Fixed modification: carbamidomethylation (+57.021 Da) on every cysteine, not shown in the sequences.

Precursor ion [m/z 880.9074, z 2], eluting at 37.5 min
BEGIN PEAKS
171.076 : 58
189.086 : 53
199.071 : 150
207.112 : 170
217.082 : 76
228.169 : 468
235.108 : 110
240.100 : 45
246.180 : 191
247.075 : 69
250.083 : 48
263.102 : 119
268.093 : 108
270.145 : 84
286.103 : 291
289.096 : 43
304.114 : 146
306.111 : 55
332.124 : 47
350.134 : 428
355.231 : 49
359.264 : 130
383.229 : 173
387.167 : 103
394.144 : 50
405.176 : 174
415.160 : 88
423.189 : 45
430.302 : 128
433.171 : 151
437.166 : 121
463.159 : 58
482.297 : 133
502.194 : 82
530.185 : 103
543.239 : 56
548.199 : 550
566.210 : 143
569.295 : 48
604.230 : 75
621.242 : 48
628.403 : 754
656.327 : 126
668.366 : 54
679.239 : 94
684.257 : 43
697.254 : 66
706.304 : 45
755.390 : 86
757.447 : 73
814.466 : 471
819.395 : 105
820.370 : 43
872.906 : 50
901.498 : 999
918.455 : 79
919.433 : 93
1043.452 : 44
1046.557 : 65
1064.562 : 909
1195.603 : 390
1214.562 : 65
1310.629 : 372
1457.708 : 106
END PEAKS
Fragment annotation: y2 at 246.180, y3 at 359.264, y4 at 430.302, y6 at 628.403, y7 at 757.447, y8 at 814.466, y9 at 901.498, y10 at 1064.562, y11 at 1195.603, y12 at 1310.629, y13 at 1457.708, b2 at 217.082, b3 at 304.114, b5 at 566.210, b6 at 697.254, y2-H2O at 228.169, y10-H2O at 1046.557, b2-H2O at 199.071, b3-H2O at 286.103, b4-H2O at 433.171, b5-H2O at 548.199, b6-H2O at 679.239, a2 at 189.086, internal-SF-CO at 207.112, internal-SF at 235.108, internal-DM at 247.075, internal-FD at 263.102, internal-PTA at 270.145, internal-SFD-H2O at 332.124, internal-SFD at 350.134, internal-PTAL at 383.229, internal-FDM at 394.144, internal-SSFD at 437.166, internal-PTALV at 482.297
Rank 1: ESSFDMYSGEPTALVK, 0.99
Modifications: none
Calculated mass: 1759.7975 Da
Precursor error: +1.6 ppm
Matched intensity: 80%
Bonds covered: 12 of 15
Organism: Equus caballus
Order taken from the database: E1-S2, P11-T12, V15-K16

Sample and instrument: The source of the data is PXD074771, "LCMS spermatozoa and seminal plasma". The specimen is from Equus caballus. Experimental condition: material: spermatozoa (semen pellet). Digestion was done with trypsin. Instrument: Q Exactive HF; fragmentation: HCD.